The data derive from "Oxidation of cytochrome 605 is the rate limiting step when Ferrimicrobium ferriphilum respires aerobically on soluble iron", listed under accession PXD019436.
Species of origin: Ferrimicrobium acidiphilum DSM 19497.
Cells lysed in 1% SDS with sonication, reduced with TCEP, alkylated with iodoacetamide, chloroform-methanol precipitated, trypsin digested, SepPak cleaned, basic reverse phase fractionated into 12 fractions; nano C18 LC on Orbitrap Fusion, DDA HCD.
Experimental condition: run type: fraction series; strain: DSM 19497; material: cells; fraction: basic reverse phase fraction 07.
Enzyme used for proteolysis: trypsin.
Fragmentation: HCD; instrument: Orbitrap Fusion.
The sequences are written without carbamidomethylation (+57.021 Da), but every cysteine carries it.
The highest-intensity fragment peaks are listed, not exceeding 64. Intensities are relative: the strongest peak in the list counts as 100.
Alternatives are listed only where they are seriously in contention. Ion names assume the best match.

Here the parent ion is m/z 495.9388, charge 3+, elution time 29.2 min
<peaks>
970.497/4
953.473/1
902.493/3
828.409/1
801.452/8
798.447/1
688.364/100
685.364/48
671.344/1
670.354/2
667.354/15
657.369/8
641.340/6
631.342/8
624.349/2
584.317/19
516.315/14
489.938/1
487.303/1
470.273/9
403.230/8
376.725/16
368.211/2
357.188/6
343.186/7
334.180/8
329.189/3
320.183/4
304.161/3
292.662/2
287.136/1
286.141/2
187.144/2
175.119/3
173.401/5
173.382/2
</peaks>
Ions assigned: y1 175.12; IGD internal 286.14; y2-NH3 287.14; b5++ 292.66; y2 304.16; b6-H2O++ 334.18; b6++ 343.19; b3 357.19; y3 403.23; b4 470.27; p-H2O+++ 489.94; y4 516.32; b5 584.32; y5 631.34; a6 657.37; b6-H2O 667.35; y6-H2O 670.35; b6 685.36; y6 688.36; b7 798.45; y7 801.45; y8 902.49; b9-NH3 953.47; b9 970.50
Best candidate: RAQ[Deamidated]INTIGDLVER, 0.98
Mods: deamidation on Q3
Calculated monoisotopic mass: 1484.7947 Da
Cleavages seen: 10 of 12
Taxon: Ferrimicrobium acidiphilum
Precursor neutral mass: 1484.795 Da
Order not shown by the fragments: R1-Q3